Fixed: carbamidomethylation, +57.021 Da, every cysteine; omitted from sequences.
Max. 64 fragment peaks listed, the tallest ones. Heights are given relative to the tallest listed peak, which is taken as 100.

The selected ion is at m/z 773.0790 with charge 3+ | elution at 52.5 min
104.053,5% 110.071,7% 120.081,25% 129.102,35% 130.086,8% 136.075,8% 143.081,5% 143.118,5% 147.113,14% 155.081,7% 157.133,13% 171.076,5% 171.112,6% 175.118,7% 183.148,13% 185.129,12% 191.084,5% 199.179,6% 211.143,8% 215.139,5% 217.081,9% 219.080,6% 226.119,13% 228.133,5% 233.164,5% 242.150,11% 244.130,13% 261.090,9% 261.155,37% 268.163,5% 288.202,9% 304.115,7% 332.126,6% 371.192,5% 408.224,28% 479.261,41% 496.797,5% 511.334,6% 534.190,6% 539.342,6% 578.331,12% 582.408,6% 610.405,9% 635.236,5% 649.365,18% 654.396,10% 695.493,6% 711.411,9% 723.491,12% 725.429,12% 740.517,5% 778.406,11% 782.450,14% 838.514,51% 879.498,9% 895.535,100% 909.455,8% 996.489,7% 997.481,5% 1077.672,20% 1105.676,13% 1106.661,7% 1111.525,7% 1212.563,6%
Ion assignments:
immonium M: 104.053
immonium F: 120.081
y_1-H2O: 129.102
y_1-NH3: 130.086
internal GI-CO: 143.118
y_1: 147.113
internal GP: 155.081
a_2: 157.133
internal GI: 171.112
internal PL-CO: 183.148
b_2: 185.129
internal SM-CO: 191.084
internal PL: 211.143
internal LT: 215.139
internal TD: 217.081
internal SM: 219.080
b_3: 242.150
y_2-NH3: 244.130
internal ME: 261.090
y_2: 261.155
internal GPL: 268.163
internal TDS: 304.115
internal MEA: 332.126
internal EAVA: 371.192
y_3: 408.224
y_4: 479.261
b_10++: 496.797
b_5: 511.334
y_5: 578.331
a_6: 582.408
b_6: 610.405
y_6: 649.365
a_7: 695.493
b_7: 723.491
y_7: 778.406
b_8: 838.514
b_9: 895.535
y_8: 909.455
y_9: 996.489
a_11: 1077.672
b_11: 1105.676
y_11: 1212.563
Matches: {"IAGIRVLDGPLTDSMEAVAFNK": "secure"}
Modifications: none
Monoisotopic mass: 2316.2148 Da
Precursor error: +0.2 ppm
Backbone bonds with an ion: 18 of 21
Measured neutral mass: 2316.215 Da

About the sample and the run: Conditions of this sample: run type: standard. Fragmented by HCD. Material: synthetic peptides.